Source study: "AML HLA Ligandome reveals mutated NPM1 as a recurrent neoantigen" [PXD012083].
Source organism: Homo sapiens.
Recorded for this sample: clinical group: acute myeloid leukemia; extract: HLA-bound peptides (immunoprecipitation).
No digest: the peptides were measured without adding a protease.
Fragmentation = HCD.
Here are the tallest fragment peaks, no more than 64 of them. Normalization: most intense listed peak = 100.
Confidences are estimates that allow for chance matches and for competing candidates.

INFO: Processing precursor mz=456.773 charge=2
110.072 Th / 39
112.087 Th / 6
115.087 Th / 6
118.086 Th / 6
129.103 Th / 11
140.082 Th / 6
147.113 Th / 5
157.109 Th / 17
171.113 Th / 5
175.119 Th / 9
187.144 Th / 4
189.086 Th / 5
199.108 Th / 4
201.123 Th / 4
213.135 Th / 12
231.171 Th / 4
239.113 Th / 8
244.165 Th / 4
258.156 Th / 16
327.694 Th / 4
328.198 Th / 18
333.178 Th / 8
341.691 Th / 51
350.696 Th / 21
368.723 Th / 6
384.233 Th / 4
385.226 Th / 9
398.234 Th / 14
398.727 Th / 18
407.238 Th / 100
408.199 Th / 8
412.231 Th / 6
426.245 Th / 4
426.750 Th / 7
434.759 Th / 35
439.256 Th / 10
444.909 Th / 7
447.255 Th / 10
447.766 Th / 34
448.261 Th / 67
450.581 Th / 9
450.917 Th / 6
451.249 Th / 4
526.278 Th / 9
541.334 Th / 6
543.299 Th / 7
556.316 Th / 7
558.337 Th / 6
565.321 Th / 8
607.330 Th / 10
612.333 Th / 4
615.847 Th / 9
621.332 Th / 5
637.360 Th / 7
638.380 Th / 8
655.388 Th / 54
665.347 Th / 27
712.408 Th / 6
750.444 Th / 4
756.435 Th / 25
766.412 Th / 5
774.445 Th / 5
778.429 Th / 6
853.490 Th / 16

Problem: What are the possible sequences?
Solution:
* RTPGNRIV - 99%

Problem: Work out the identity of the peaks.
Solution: 112.087 = Imm-R-NH3 | 118.086 = y(1) | 171.113 = int(TP-CO) | 199.108 = int(TP) | 231.171 = y(2) | 258.156 = b(2) | 328.198 = y(6)^2 | 333.178 = b(6)-NH3^2 | 341.691 = b(6)^2 | 384.233 = a(4) | 398.234 = b(7)^2 | 412.231 = b(4) | 447.766 = precursor-H2O^2 | 448.261 = precursor-NH3^2 | 526.278 = b(5) | 558.337 = y(5) | 655.388 = y(6) | 665.347 = b(6)-NH3 | 756.435 = y(7) | 778.429 = b(7)-NH3

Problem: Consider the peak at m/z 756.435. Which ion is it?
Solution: For m/z 756.435, the assignment is y(7): the last 7 residues (TPGNRIV), charge 1+.

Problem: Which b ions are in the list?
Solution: b2, b4, b5, b6 and b7.

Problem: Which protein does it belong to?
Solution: Large ribosomal subunit protein eL34 (RPL34, P49207), residues 24 to 31.

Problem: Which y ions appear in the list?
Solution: y1, y2, y5, y6 and y7.